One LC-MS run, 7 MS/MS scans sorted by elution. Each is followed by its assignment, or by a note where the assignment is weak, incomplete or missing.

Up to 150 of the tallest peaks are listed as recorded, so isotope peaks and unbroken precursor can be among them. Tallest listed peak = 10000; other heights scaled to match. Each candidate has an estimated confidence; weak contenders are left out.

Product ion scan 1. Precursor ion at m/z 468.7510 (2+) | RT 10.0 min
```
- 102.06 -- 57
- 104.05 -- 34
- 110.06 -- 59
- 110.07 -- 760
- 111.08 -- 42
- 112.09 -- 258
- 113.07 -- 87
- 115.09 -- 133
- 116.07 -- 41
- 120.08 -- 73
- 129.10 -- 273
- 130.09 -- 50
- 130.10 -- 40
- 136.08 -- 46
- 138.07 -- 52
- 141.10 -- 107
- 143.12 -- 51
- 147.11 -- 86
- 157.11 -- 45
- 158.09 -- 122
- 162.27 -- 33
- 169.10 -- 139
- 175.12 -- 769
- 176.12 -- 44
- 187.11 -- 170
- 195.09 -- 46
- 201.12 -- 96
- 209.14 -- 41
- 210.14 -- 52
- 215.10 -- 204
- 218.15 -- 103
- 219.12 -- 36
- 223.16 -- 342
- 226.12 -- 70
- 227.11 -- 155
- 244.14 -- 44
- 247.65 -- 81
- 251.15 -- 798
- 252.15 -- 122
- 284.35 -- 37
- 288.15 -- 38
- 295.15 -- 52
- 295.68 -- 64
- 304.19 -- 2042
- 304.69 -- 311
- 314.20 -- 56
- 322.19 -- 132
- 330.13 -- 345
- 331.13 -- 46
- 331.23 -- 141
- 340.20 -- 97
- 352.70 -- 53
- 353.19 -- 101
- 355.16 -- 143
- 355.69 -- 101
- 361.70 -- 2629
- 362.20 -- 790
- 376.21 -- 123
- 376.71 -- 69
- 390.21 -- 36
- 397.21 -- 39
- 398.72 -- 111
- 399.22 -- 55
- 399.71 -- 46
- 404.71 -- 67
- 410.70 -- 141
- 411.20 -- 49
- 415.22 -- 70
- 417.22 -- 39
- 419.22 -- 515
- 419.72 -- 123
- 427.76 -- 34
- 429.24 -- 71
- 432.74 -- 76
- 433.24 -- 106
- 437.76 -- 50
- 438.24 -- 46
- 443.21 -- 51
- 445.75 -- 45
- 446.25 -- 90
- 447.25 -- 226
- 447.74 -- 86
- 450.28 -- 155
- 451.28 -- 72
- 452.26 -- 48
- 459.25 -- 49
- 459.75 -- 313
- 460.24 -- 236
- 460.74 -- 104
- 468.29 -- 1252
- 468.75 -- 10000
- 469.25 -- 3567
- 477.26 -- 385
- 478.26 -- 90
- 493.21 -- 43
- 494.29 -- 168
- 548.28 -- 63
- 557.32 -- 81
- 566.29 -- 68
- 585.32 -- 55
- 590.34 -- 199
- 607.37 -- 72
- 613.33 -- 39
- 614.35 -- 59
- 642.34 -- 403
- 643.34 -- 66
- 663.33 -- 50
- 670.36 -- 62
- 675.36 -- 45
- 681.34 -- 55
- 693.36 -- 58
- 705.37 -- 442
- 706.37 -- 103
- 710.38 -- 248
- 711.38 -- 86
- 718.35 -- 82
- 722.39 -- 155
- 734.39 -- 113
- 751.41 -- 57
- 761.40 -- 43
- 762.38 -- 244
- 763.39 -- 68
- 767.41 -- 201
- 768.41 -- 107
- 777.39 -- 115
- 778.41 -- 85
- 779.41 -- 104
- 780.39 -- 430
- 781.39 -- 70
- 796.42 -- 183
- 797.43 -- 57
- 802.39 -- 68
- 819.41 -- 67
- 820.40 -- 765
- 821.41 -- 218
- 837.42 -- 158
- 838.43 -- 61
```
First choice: no confident match

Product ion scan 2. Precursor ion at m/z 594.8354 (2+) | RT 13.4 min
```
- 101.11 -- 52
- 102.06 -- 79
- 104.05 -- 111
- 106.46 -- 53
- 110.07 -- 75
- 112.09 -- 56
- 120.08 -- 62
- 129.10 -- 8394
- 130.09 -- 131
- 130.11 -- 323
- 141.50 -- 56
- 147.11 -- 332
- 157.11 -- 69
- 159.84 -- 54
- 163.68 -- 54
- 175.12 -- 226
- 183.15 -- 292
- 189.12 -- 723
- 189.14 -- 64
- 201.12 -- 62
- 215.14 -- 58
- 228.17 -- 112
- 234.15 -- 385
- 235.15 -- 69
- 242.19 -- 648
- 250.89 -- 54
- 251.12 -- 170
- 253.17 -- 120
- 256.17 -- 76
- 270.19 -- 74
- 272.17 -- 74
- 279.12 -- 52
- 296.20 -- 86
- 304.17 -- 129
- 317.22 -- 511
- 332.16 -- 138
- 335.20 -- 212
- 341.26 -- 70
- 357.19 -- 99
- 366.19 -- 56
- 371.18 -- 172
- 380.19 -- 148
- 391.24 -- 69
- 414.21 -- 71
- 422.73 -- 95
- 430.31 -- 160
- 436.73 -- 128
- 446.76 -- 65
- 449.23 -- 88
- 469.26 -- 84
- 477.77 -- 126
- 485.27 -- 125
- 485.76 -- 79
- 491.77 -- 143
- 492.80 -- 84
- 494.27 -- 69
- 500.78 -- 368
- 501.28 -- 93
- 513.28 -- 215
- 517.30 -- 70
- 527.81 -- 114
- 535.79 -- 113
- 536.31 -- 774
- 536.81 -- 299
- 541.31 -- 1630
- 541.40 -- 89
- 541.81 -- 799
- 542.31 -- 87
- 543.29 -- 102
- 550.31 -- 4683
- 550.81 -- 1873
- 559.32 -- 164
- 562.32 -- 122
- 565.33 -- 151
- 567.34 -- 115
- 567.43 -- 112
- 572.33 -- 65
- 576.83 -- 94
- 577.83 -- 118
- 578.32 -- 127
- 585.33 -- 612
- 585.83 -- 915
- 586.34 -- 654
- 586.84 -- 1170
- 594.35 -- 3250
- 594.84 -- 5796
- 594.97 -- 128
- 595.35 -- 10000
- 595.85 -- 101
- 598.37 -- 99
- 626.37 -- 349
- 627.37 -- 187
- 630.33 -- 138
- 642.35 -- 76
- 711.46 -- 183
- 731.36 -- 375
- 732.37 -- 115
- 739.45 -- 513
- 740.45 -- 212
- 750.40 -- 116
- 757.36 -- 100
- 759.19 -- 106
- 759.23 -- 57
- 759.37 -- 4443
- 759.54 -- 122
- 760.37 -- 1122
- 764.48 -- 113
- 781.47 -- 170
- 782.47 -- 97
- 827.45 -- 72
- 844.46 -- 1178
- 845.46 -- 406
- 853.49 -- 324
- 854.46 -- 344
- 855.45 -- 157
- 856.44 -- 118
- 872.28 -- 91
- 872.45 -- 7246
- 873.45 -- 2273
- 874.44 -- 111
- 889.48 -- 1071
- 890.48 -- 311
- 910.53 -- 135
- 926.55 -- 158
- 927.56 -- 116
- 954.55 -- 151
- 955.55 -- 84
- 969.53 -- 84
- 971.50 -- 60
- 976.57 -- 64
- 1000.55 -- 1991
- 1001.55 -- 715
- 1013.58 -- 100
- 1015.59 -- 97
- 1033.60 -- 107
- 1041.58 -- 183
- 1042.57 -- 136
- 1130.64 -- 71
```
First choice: RAEGVLLDTSK (probable, 85%)
Modifications: none
Molecular formula: C50H89N15O18
Backbone bonds with an ion: 8 of 10
Assignments: 101.11 is imm. K; 102.06 is imm. E; 112.09 is imm. R-17; 129.10 is y1-18; 130.09 is y1-17; 130.11 is y1-18 iso1; 147.11 is y1; 234.15 is y2; 235.15 is y2 iso1; 335.20 is y3; 357.19 is b3; 414.21 is b4; 469.26 is b9-18(2+); 513.28 is b5; 585.83 is p-18(2+); 586.34 is p-18(2+) iso1; 594.84 is p(2+); 598.37 is a6; 626.37 is b6; 627.37 is b6 iso1; 711.46 is a7; 739.45 is b7; 740.45 is b7 iso1

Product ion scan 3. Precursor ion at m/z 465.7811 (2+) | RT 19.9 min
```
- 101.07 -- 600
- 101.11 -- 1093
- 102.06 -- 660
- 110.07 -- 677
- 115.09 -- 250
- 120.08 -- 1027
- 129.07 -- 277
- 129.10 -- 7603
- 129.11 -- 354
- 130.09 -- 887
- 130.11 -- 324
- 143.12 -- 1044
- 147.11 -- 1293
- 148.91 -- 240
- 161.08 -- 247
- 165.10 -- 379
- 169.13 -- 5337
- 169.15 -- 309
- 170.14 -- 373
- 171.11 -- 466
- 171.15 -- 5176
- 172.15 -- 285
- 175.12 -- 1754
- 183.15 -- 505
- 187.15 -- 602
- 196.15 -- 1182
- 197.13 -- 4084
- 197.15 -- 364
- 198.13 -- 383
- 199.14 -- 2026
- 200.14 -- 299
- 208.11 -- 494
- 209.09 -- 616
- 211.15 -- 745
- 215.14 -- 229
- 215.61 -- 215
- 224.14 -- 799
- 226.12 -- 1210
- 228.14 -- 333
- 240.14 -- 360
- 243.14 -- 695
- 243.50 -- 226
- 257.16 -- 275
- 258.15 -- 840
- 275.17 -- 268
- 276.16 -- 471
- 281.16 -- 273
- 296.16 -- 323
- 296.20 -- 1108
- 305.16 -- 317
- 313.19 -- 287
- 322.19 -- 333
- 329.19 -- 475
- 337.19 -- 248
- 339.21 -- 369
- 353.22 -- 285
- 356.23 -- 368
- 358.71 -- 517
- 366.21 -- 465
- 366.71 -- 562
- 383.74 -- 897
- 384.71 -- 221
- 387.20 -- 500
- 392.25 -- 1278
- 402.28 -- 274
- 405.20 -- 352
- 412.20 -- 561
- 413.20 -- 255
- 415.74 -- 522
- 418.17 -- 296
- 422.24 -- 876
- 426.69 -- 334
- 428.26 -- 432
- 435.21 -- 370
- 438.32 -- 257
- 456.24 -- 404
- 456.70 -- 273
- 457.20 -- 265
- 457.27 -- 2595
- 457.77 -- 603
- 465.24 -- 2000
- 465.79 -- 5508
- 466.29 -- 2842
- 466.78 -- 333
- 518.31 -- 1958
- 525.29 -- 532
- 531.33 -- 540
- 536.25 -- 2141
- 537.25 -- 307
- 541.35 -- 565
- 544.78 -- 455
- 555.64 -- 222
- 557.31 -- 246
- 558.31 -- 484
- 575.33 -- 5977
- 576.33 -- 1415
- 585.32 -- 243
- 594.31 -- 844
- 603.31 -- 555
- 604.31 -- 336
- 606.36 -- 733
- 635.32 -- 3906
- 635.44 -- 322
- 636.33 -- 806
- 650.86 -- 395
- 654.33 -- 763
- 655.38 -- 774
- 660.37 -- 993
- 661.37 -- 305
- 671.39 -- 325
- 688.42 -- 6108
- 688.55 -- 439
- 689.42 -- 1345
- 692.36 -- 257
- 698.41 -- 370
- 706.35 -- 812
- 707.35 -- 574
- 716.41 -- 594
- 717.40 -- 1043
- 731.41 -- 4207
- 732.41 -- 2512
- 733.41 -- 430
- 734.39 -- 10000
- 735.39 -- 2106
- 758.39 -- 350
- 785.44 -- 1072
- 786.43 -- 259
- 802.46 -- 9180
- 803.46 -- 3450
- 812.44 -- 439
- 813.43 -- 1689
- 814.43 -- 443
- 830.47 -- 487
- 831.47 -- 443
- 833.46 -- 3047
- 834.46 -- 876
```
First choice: KNLGPVRF (probable, 90%)
Modifications: none
Molecular formula: C43H71N13O10
Backbone bonds with an ion: 5 of 7
Assignments: 101.11 is a1; 120.08 is imm. F; 129.11 is imm. R; 226.12 is b2-17; 243.14 is b2; 305.16 is y2-17; 322.19 is y2; 339.21 is b3-17; 356.23 is b3; 457.27 is p-17(2+); 457.77 is p-17(2+) iso1; 465.79 is p(2+); 466.29 is p(2+) iso1; 518.31 is y4; 558.31 is y5-17; 575.33 is y5; 576.33 is y5 iso1; 671.39 is y6-17; 688.42 is y6; 689.42 is y6 iso1; 785.44 is y7-17; 802.46 is y7; 803.46 is y7 iso1

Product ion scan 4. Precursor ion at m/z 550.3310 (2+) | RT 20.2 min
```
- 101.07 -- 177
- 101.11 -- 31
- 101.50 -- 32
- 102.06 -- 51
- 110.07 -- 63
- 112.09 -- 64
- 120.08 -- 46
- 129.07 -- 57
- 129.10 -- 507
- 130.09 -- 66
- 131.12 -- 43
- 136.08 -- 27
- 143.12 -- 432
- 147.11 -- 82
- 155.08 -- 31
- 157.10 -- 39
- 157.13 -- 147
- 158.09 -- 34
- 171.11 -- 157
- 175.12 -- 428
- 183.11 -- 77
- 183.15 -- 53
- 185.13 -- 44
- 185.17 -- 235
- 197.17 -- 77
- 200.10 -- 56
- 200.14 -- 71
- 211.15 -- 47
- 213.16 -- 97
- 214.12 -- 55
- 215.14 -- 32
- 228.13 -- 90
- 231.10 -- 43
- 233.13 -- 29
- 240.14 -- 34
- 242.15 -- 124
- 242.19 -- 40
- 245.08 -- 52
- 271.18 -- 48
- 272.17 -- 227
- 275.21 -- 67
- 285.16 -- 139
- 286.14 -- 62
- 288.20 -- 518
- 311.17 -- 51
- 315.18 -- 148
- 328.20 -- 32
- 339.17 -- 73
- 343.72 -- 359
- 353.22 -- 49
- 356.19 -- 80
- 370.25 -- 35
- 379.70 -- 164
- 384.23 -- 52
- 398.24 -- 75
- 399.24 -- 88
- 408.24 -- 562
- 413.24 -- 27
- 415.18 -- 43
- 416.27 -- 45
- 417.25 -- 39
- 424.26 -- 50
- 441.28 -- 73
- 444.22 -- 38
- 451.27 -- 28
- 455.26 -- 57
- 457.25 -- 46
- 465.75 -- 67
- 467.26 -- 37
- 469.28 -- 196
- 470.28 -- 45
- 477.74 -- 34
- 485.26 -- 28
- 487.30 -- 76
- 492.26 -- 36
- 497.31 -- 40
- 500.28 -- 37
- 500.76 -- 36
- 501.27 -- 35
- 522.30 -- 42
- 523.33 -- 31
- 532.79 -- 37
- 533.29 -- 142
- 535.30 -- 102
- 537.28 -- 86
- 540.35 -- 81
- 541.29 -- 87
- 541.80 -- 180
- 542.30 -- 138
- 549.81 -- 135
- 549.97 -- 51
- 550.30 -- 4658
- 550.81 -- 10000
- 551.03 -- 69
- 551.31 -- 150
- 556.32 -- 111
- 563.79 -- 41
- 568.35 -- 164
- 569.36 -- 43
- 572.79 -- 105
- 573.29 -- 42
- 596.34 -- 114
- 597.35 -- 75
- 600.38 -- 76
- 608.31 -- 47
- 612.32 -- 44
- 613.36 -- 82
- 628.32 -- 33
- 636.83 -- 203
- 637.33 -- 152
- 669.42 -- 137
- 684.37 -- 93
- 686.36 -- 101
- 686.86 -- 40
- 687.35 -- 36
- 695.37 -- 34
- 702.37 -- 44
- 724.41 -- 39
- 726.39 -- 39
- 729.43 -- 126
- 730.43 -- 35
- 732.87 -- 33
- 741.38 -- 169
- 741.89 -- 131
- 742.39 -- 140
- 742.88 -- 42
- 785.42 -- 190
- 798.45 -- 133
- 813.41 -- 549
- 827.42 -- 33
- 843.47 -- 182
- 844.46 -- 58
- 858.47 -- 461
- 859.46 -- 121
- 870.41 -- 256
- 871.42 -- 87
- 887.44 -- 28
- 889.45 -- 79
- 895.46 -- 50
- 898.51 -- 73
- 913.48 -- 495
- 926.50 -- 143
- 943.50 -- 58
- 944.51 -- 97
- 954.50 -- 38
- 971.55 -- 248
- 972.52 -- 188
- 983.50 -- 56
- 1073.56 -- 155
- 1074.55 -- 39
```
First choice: no reliable match

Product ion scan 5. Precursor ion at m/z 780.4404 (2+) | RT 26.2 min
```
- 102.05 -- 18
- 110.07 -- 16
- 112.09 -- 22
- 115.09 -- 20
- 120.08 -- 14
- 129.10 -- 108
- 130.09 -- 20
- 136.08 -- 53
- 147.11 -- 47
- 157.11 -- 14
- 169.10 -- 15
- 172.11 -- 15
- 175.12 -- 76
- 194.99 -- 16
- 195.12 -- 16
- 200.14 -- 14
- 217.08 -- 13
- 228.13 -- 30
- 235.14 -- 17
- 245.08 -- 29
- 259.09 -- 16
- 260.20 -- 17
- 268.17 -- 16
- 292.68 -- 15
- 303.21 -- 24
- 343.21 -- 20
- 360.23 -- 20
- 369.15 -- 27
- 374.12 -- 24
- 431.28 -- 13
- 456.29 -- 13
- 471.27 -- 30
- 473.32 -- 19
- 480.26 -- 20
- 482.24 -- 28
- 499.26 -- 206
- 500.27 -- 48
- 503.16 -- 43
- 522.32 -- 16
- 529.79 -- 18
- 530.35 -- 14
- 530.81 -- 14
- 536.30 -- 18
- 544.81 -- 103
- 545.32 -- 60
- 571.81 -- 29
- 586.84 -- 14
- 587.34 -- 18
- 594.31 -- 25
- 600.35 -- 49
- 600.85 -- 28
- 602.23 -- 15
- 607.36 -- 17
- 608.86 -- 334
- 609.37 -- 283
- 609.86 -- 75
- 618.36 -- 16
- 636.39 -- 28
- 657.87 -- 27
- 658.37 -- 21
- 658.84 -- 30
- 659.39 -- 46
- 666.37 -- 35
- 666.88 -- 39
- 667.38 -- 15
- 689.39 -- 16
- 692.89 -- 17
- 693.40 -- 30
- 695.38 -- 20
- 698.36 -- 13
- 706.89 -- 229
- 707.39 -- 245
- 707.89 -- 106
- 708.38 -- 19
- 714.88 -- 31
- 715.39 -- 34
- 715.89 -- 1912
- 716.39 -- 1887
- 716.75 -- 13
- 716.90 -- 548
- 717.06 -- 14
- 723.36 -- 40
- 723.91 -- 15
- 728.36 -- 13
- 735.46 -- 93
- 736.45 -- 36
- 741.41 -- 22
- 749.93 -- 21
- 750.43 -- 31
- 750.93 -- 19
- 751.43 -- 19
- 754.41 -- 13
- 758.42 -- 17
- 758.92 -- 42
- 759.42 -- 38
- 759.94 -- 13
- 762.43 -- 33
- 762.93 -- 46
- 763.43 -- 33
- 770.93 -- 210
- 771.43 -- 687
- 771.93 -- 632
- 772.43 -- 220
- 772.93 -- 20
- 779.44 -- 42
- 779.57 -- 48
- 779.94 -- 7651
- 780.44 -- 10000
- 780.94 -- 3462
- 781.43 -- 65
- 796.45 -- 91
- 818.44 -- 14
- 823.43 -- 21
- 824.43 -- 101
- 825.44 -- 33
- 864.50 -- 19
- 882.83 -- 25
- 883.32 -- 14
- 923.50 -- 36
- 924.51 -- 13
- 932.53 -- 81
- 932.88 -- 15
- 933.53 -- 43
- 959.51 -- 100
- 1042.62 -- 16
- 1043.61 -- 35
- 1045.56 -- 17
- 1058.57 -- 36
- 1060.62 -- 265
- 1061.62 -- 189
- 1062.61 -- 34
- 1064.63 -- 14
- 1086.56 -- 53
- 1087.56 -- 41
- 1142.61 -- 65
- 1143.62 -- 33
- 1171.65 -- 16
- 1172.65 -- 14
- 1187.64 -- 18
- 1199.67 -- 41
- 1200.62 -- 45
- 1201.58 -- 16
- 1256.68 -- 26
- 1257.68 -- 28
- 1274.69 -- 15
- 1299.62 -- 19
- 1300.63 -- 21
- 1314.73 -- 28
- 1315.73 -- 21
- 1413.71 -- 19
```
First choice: unknown

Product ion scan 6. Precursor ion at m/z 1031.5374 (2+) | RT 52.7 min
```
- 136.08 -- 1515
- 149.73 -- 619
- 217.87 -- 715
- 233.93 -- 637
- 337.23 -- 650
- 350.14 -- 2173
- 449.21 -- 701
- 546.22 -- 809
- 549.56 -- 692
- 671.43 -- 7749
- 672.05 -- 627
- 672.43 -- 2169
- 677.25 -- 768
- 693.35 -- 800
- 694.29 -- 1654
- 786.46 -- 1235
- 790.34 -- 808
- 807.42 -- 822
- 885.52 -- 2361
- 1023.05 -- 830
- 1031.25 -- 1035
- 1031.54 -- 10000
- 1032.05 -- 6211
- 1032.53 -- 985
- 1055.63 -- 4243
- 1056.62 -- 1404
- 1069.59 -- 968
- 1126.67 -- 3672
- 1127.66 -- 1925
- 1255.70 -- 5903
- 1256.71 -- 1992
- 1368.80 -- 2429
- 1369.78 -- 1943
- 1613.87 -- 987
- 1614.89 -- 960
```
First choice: TSQM(ox)TELENLINDLIRR (favoured, 80%)
Assignments: 677.25 is b6-17; 786.46 is y6; 790.34 is b7-17; 1126.67 is y9; 1255.70 is y10; 1256.71 is y10 iso1; 1368.80 is y11

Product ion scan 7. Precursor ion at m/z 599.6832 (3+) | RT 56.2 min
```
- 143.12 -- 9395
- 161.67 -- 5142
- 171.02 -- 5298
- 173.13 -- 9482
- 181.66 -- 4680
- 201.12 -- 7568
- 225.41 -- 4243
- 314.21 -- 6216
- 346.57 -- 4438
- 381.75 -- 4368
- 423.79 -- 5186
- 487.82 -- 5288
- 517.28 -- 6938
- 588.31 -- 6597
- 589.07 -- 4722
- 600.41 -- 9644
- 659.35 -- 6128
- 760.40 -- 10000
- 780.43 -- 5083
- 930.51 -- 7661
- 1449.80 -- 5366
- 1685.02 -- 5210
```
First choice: unassigned

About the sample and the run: The specimen is from Desulfofundulus sp. TPOSR. Recorded for this sample: strain: TPOSR (DSM 110707); genome: GCF_011393055.1; material: cells; treatment: lactate (20 mM) as electron donor; time: mid-exponential phase. enzyme=trypsin. MS/MS on Orbitrap Exploris 480, fragmentation by HCD.